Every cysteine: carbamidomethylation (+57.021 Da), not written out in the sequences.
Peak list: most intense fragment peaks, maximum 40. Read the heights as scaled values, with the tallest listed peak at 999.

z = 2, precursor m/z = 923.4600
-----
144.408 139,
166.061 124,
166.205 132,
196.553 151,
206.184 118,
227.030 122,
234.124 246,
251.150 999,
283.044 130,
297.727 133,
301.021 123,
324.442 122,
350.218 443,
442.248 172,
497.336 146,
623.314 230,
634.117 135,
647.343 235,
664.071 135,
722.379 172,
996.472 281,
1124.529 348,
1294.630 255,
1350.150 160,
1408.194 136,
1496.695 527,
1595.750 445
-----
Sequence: LHVSDAVQFSDANSISR
Certainty: 0.90
Competing matches: -
Monoisotopic mass: 1844.9017 Da | Error: +2.0 ppm | Bond coverage: 7 of 16 | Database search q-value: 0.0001 | Protein match: Bifunctional glutamate/proline--tRNA ligase (EPRS1, A0A671YUF6) | Organism: Sparus aurata | Precursor neutral mass: 1844.905 Da | Order not fixed by the main ion series: L1-H2, S4-D5, F9-D11, A12-R17
Fragment assignments: 647.343: y6; 996.472: y9 +FSD; 1124.529: y10 +Q; 1294.630: y12 +AV; 1496.695: y14 +SD; 1595.750: y15 +V; 251.150: b2 +LH; 350.218: b3 +V; 623.314: b6 +SDA; 722.379: b7 +V

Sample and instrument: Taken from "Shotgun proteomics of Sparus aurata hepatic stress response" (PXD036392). Sample organism: Sparus aurata. The sample: material: liver; trial: net handling; time: 45 days. The protease here was trypsin. These spectra were measured on Q Exactive.